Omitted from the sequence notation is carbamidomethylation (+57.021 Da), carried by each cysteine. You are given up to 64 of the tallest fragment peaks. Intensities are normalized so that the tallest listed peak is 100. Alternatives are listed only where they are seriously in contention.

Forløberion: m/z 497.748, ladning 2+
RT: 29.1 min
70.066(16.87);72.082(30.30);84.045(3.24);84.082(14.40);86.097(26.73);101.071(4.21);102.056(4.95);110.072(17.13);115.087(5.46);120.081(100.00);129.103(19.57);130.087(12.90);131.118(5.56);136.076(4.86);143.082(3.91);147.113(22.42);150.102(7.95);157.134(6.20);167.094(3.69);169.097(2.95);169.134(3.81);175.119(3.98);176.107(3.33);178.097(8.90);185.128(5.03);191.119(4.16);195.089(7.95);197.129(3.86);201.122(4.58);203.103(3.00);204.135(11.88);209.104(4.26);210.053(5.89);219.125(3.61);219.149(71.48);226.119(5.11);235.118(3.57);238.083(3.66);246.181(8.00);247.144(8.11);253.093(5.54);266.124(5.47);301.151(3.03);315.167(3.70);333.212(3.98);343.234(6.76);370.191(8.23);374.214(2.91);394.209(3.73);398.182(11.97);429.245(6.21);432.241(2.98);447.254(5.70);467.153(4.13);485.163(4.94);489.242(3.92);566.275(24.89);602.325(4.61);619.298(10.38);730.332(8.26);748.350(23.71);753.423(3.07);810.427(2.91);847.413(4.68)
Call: FVEGDNSVK
Confidence: 0.99
Modifications: none
Formula: C43H67N11O16
Calculated mass: 993.4767 Da
Taxon: Caenorhabditis elegans
Observed mass: 993.481 Da
Order not fixed by the main ion series: G4-D5
Ions assigned: 147.113 -> y1+; 246.181 -> y2+; 333.212 -> y3+; 447.254 -> y4+; 619.298 -> y6+; 748.350 -> y7+; 847.413 -> y8+; 247.144 -> b2+; 129.103 -> y1-H2O+; 130.087 -> y1-NH3+; 429.245 -> y4-H2O+; 301.151 -> y6-H2O++; 730.332 -> y7-H2O+; 219.149 -> a2+; 72.082 -> imm V; 84.045 -> imm E-H2O; 84.082 -> imm K-NH3; 102.056 -> imm E; 120.081 -> imm F

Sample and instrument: Species in the dataset: Caenorhabditis elegans and Homo sapiens. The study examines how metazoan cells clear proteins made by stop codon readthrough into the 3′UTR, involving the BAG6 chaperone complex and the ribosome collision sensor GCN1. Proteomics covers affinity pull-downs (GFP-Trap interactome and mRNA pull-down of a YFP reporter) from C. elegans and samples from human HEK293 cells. enzyme=trypsin. Recorded with HCD fragmentation (instrument: Q Exactive HF).